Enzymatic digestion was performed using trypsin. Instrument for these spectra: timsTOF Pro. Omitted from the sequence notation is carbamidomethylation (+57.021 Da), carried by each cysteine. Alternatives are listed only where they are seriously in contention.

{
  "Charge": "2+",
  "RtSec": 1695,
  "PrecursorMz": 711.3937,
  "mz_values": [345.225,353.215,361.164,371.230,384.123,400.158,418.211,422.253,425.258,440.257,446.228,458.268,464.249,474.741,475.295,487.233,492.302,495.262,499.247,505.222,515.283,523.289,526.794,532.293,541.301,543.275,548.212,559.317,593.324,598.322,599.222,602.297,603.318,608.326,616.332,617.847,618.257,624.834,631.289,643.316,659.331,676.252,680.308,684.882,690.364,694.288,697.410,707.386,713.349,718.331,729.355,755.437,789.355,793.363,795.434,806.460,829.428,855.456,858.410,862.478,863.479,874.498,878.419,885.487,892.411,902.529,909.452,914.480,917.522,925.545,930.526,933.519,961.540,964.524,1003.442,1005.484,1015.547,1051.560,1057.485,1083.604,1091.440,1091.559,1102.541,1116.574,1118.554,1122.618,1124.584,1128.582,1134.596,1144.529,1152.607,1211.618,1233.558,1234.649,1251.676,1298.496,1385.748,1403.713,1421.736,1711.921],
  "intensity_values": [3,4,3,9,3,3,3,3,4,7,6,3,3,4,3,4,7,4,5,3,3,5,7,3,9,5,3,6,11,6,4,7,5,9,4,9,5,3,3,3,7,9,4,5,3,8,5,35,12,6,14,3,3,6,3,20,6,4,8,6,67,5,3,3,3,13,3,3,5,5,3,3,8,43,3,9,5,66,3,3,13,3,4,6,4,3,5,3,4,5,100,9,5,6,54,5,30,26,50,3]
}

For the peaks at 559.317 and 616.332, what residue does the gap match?
Here the gap is 57.015, a match for glycine (G) with its residue mass of 57.021.

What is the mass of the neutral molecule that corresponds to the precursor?
Subtract 1.00728 from the m/z and multiply the result by 2: 1420.773 Da.

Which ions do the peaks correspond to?
345.23 y3, 492.30 y4, 707.39 y6, 806.46 y7, 863.48 y8, 964.52 y9, 1051.56 y10, 1152.61 y11, 1251.68 y12, 371.23 b4, 458.27 b5, 559.32 b6, 616.33 b7, 690.36 y6-NH3, 1134.60 y11-H2O, 1234.65 y12-NH3, 353.22 b4-H2O, 440.26 b5-H2O, 541.30 b6-H2O, 598.32 b7-H2O

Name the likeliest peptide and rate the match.
#1 AVVTSTGVNTFLGR - 99%

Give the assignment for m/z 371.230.
m/z 371.230 is b4: the first 4 residues (AVVT), charge 1+.

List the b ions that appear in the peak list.
b4, b5, b6 and b7.

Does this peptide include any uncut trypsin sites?
No, none.